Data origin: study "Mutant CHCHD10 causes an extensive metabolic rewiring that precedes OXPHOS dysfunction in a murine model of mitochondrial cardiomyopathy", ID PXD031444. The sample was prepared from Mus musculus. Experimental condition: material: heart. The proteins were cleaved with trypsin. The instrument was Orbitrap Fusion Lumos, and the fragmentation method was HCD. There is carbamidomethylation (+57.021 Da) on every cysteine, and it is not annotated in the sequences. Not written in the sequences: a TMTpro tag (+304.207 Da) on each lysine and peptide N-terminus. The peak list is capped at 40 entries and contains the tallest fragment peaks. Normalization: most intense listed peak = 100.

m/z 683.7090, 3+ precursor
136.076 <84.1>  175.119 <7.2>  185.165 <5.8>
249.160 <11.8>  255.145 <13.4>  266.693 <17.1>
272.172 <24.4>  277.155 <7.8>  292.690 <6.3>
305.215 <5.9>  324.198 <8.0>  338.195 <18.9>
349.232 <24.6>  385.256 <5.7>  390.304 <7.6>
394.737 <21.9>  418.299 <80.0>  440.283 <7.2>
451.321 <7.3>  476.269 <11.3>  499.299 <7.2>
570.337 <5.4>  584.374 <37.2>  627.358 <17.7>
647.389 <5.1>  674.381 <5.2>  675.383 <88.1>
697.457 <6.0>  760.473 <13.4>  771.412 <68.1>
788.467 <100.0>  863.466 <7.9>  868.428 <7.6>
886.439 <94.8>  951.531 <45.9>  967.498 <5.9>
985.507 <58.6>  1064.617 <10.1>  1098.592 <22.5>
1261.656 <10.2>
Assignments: y1 = 175.119, y2 = 272.172, y3 = 385.256, y4 = 499.299, y5 = 570.337, y6 = 627.358, y8 = 771.412, y9 = 886.439, y10 = 985.507, y11 = 1098.592, y12 = 1261.656, b1 = 418.299, b3 = 675.383, b4 = 788.467, b5 = 951.531, b6 = 1064.617, y2-17 = 255.145, y5-17^2 = 277.155, y9-18 = 868.428, y10-18 = 967.498, a1 = 390.304, a3 = 647.389, a4 = 760.473, imm Y = 136.076, cleaved tag = 305.215
Rank 1: LPCIYLVDSGGANLPR (near certain, 99%)
Formula: C85[13C]7H150N22[15N]2O26S
Calculated mass: 2048.1049 Da
Matched intensity: 80%
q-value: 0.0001
From protein: Methylcrotonoyl-CoA carboxylase beta chain, mitochondrial (Mccc2, Q3ULD5)
Location: 165-180
Precursor neutral mass: 2048.105 Da